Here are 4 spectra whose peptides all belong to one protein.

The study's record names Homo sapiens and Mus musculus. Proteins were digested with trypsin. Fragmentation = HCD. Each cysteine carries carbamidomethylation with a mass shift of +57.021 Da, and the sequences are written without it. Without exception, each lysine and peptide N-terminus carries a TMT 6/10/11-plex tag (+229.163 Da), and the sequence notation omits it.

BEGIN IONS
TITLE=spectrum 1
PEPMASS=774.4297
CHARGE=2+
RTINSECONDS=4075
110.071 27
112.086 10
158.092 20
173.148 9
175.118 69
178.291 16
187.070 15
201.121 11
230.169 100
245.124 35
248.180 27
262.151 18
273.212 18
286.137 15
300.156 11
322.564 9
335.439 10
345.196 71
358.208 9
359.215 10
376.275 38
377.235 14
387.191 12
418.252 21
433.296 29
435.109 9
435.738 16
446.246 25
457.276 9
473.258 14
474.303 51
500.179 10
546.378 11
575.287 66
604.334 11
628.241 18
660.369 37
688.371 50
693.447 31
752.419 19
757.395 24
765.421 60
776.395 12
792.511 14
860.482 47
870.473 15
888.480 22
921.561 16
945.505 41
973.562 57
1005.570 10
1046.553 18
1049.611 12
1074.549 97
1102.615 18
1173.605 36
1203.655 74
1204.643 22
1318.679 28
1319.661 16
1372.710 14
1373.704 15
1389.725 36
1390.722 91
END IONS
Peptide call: DTELSLGEVISR (confidence 99%)
Matched peaks:
tag ion 230.169
b8 1074.549
y11 1203.655
b1 345.196
y1 175.118
b3 575.287
precursor-H2O²⁺ 765.421
y9 973.562
y4 474.303
b4 688.371
y8 860.482
b7 945.505
y6 660.369
b9 1173.605
y2-NH3 245.124
b2 446.246
b5-H2O 757.395
b6 888.480
a2 418.252
y1-NH3 158.092
y10 1102.615
y2 262.151
a8 1046.553
b6-H2O 870.473
GEV internal 286.137
GE internal 187.070
LGE internal 300.156
LS internal 201.121
R-NH3 immonium 112.086
y3-NH3 358.208
y4-NH3 457.276

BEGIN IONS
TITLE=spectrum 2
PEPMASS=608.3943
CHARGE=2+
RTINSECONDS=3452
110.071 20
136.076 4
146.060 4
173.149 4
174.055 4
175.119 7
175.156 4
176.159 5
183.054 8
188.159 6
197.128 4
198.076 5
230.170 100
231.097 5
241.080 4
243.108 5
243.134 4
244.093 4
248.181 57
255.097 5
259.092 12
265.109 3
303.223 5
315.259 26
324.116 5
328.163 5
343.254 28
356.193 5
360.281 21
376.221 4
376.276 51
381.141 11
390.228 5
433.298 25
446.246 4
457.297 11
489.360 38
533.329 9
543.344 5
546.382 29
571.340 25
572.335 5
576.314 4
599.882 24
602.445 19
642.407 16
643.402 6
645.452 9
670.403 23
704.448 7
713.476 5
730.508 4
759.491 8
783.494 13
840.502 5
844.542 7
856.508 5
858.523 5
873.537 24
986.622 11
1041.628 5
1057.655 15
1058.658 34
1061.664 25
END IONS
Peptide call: INNVLGK (confidence 99%)
Matched peaks:
tag ion 230.170
y1 376.276
y3 546.382
b1 343.254
a1 315.259
y2 433.298
b3 571.340
precursor-NH3²⁺ 599.882
y6 873.537
b4 670.403
b5 783.494
b2 457.297
y4 645.452
y5 759.491
y6-NH3 856.508
a3 543.344
NNV internal 328.163

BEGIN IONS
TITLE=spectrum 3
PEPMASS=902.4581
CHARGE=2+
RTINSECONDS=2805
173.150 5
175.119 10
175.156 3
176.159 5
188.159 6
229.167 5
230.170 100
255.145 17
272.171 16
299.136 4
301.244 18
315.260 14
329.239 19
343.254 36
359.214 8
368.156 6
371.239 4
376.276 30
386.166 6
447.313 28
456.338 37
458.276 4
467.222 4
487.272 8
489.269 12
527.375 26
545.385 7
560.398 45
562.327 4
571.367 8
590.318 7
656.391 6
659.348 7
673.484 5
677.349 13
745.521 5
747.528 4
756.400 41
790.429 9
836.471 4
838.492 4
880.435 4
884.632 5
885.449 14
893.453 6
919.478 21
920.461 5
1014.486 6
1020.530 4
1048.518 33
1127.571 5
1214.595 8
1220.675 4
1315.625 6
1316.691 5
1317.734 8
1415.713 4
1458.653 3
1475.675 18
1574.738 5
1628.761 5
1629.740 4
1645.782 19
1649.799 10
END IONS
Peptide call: VCTSLEEPSNSVPR (confidence 99%)
Matched peaks:
tag ion 230.170
y7 756.400
b7 1048.518
b6 919.478
b1 329.239
y13 1475.675
a1 301.244
y2-NH3 255.145
y2 272.171
y8 885.449
b4 677.349
b2 489.269
y1 175.119
b5 790.429
y11 1214.595
y6 659.348
b3 590.318
PSNS internal 386.166
precursor-H2O²⁺ 893.453
y9 1014.486
y10 1127.571
a3 562.327
a7 1020.530
y3 371.239
PSN internal 299.136
y4 458.276
y13-NH3 1458.653

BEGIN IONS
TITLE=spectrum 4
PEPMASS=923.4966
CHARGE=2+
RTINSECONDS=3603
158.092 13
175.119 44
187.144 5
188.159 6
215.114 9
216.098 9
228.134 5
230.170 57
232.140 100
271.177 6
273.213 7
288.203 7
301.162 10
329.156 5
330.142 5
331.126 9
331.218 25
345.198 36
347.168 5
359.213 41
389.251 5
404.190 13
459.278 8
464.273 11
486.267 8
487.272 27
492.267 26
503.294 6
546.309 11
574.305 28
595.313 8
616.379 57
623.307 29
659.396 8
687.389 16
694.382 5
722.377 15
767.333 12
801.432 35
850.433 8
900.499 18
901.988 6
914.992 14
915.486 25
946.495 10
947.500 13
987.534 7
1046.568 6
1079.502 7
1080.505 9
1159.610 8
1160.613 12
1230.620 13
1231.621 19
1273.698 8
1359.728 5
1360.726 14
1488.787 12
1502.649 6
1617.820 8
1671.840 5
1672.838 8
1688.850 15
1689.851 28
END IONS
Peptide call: EQSLNVSQDLNTIR (confidence 99%)
Matched peaks:
y5 616.379
tag ion 230.170
y1 175.119
b1 359.213
b5 801.432
b3 574.305
b2 487.272
a1 331.218
b6 900.499
b4 687.389
precursor-NH3²⁺ 914.992
y1-NH3 158.092
b9 1230.620
a3 546.309
y8 946.495
SQD internal 331.126
QS internal 216.098
a4 659.396
a2 459.278
y4-NH3 486.267
y10 1159.610
y2 288.203
b7 987.534
y2-NH3 271.177
y4 503.294
LN internal 228.134
y12 1359.728
y3 389.251

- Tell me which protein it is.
  Nesprin-2 (Syne2, Q6ZWQ0, Mus musculus).